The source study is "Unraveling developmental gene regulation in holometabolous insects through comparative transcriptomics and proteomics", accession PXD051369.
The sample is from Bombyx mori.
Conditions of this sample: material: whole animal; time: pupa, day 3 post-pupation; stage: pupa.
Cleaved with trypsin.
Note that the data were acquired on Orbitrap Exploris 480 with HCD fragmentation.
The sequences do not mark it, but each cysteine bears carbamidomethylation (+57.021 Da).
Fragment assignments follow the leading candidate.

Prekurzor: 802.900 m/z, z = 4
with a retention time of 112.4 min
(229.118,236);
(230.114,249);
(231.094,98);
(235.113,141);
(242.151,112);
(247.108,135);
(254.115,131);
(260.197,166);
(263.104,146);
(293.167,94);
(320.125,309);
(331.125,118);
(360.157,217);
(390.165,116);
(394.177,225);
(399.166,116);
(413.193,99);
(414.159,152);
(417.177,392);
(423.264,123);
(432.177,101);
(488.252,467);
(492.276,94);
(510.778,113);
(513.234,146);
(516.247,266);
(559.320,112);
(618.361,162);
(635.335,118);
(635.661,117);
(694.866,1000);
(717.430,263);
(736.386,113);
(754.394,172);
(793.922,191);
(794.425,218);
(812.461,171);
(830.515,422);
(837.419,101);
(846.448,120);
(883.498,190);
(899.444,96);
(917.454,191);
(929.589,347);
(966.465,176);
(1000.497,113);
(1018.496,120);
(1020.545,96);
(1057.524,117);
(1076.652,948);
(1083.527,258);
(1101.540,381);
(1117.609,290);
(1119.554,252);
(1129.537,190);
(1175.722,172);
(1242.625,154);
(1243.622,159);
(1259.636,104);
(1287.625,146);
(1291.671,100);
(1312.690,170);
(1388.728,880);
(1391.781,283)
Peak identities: {"y2": 260.197, "y3": 423.264, "y6": 812.461, "y7": 883.498, "y8": 1020.545, "y8(2+)": 510.778, "y9": 1117.609, "y11": 1291.671, "y12": 1388.728, "y12(2+)": 694.866, "y15(2+)": 846.448, "y17(3+)": 635.335, "b2": 229.118, "b6": 754.394, "b7": 917.454, "b8": 1018.496, "b9": 1119.554, "b6-H2O": 736.386, "b7-H2O": 899.444, "b8-H2O": 1000.497, "b9-H2O": 1101.540, "b10-H2O": 1287.625, "int(DFG)": 320.125, "int(PDF)": 360.157, "int(WPD)": 399.166, "int(QFH)": 413.193, "int(PDFG)": 417.177, "int(PDFGV)": 516.247}
Best match: EVIQFHYTTWPDFGVPSSPHAFLEYLK, probability 99%
Explained intensity: 48%; Cleavages seen: 15 of 26; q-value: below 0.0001; Observed mass: 3207.571 Da; Residues the ladder does not order: E1-V2, I3-H6, P11-D12, F13-V15, F22-E24, L26-K27